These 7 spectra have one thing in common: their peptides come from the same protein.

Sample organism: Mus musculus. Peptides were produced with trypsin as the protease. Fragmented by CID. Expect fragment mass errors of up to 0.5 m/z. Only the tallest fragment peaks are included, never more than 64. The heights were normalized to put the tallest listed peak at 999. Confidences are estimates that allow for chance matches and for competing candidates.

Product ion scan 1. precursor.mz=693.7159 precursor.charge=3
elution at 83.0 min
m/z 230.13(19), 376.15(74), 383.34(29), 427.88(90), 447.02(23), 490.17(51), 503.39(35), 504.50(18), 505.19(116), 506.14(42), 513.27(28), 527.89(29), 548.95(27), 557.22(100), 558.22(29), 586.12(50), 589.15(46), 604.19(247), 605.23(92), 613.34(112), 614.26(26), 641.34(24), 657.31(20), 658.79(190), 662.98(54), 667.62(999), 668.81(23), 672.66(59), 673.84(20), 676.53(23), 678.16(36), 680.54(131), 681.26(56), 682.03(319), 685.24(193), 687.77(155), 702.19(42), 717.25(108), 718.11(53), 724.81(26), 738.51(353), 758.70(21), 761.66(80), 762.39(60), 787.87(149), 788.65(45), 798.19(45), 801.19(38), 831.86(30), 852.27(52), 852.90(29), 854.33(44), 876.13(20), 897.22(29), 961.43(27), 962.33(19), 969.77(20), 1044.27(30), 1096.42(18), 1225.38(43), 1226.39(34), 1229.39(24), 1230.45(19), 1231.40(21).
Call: (+229.16)-VLDHAMEAEHLVEK(+229.16) [very strong]
Peak assignments: 376.15: y1, 427.88: y5++, 505.19: y2, 506.14: y2 isotope, 513.27: b7++, 527.89: y7++, 557.22: b3, 558.22: b3 isotope, 604.19: y3, 605.23: y3 isotope, 613.34: b9++, 682.03: b10++, 687.77: precursor-H2O+++, 717.25: y4, 718.11: y4 isotope, 738.51: b11++, 761.66: y11++, 787.87: b12++, 852.27: b13++, 854.33: y5, 1096.42: b8, 1225.38: b9, 1226.39: b9 isotope

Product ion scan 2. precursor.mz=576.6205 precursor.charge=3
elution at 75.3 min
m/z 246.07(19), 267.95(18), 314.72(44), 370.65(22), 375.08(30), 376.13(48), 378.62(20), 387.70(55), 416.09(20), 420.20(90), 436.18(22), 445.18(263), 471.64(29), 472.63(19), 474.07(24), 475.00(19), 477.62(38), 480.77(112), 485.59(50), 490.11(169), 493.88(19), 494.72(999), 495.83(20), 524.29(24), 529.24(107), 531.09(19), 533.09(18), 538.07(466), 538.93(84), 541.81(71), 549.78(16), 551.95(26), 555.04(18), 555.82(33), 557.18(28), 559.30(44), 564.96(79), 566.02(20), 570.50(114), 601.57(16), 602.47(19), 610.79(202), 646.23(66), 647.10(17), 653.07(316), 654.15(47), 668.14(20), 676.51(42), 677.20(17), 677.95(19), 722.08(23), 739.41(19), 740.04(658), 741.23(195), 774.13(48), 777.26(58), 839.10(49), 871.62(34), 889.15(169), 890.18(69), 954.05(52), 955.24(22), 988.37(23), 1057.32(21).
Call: (+229.16)-MLTAQDVSYDEAR [very strong]
Peak assignments: 370.65: y6++, 375.08: y3, 420.20: y7++, 445.18: b6++, 474.07: b2, 477.62: y8++, 490.11: y4, 494.72: b7++, 529.24: b8-H2O++, 538.07: b8++, 557.18: b3-H2O, 570.50: precursor-H2O+++, 610.79: b9-H2O++, 646.23: b4, 647.10: b4 isotope, 653.07: y5, 654.15: y5 isotope, 740.04: y6, 741.23: y6 isotope, 774.13: b5, 777.26: b12++, 839.10: y7, 889.15: b6, 890.18: b6 isotope, 954.05: y8, 955.24: y8 isotope, 988.37: b7, 1057.32: b8-H2O

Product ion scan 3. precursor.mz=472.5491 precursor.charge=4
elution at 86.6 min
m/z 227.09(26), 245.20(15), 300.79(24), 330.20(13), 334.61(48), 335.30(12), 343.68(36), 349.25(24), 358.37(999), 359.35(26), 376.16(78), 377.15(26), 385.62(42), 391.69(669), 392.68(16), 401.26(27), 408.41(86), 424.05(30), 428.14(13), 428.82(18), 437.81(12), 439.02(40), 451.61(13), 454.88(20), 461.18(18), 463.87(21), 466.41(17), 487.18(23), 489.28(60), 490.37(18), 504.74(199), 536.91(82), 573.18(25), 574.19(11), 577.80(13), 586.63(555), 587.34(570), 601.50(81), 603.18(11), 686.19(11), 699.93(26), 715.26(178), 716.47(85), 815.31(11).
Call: (+229.16)-ELTLEK(+229.16)PELK(+229.16) [very strong]
Peak assignments: 358.37: y5+++ or y4++, 376.16: y1, 377.15: y1 isotope, 408.41: b5++, 439.02: y7+++, 489.28: y2, 490.37: y2 isotope, 536.91: y5++, 573.18: b3, 574.19: b3 isotope, 587.34: b6++, 601.50: y6++, 715.26: y4

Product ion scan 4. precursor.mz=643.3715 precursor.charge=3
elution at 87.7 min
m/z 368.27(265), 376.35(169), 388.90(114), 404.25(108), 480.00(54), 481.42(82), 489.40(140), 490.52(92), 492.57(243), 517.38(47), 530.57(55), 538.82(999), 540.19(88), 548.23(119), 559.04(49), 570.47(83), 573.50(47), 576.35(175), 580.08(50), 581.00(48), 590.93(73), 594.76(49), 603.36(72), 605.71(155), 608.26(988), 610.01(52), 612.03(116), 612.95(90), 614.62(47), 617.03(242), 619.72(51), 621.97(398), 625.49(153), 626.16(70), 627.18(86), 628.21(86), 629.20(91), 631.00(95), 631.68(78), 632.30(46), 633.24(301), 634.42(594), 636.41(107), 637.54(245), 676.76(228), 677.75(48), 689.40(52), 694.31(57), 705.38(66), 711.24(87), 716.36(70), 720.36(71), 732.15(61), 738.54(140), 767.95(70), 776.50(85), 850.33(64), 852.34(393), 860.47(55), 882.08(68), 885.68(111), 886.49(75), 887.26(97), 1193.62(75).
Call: (+229.16)-HRPDLLDFESLK(+229.16) [very strong]
Peak assignments: 368.27: b4++, 376.35: y1, 481.42: b6++, 489.40: y2, 538.82: b7++, 576.35: y3, 637.54: precursor-H2O+++, 676.76: b9++, 705.38: y4, 720.36: b10++, 852.34: y5, 1193.62: y8

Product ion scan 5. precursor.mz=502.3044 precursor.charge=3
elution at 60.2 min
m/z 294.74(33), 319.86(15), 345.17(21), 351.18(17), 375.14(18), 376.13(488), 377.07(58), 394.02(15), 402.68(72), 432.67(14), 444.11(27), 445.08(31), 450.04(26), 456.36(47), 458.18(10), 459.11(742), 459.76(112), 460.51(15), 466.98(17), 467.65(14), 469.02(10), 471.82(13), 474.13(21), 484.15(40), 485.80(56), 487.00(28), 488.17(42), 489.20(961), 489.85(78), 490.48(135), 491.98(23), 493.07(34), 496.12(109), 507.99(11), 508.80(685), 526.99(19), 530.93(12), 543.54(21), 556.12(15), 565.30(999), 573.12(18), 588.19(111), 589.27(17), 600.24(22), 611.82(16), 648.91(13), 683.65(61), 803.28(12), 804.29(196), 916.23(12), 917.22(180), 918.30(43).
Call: (+229.16)-DVSSADLVIK(+229.16) [very strong]
Peak assignments: 294.74: y3++, 376.13: y1, 377.07: y1 isotope, 402.68: b6++, 459.11: b7++, 488.17: y7++, 489.20: y2, 496.12: precursor-H2O+++, 508.80: b8++, 565.30: b9++, 588.19: y3, 589.27: y3 isotope, 600.24: b4-H2O, 804.29: b6, 917.22: b7, 918.30: b7 isotope

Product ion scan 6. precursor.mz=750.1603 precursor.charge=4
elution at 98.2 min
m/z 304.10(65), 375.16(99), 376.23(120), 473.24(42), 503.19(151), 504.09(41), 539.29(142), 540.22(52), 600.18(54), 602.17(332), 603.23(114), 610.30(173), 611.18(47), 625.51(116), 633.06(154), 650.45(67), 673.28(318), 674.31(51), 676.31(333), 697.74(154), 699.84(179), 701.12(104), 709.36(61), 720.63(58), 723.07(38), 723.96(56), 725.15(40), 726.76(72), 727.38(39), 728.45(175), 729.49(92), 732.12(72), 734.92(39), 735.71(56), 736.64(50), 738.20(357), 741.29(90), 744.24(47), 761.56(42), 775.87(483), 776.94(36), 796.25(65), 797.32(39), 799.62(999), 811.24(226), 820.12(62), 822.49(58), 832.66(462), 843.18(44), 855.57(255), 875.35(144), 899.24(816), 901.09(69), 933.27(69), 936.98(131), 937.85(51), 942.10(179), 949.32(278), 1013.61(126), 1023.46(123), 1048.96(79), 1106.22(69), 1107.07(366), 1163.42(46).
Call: (+229.16)-HLAGVEDLLQLHELVEADIAVQAER [very strong]
Peak assignments: 304.10: y2, 375.16: y3, 503.19: y4, 504.09: y4 isotope, 602.17: y5, 603.23: y5 isotope, 633.06: b15+++, 673.28: y6, 674.31: y6 isotope, 676.31: b16+++, 699.84: b17+++, 738.20: b18+++, 775.87: b19+++, 799.62: b20+++, 832.66: b21+++, 843.18: b13++, 875.35: b22+++, 899.24: b14++ or b23+++, 942.10: b24+++, 949.32: b15++, 1013.61: b16++, 1048.96: b17++, 1107.07: b18++

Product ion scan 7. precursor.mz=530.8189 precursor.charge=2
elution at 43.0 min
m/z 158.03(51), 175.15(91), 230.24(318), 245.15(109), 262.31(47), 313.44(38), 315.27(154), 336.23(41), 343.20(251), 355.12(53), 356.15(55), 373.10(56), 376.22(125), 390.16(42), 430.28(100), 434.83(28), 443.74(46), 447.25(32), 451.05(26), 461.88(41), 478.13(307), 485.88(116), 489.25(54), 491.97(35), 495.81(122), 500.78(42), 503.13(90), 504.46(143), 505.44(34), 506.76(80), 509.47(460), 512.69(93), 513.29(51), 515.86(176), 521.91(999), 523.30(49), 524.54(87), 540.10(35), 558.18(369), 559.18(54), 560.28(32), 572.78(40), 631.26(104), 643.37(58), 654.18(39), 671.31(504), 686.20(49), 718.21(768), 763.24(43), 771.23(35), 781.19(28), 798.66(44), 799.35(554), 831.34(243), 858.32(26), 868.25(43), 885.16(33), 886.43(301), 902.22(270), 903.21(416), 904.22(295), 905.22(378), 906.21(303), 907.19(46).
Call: (+229.16)-LSQLQSR [very strong]
Peak assignments: 158.03: y1-NH3, 175.15: y1, 315.27: a1, 343.20: b1, 373.10: y3-NH3, 390.16: y3, 430.28: b2, 503.13: y4, 521.91: precursor-H2O++, 558.18: b3, 559.18: b3 isotope, 631.26: y5, 643.37: a4, 671.31: b4, 718.21: y6, 799.35: b5, 886.43: b6

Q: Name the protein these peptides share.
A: Spectrin beta chain (Sptbn2, Q68FG2).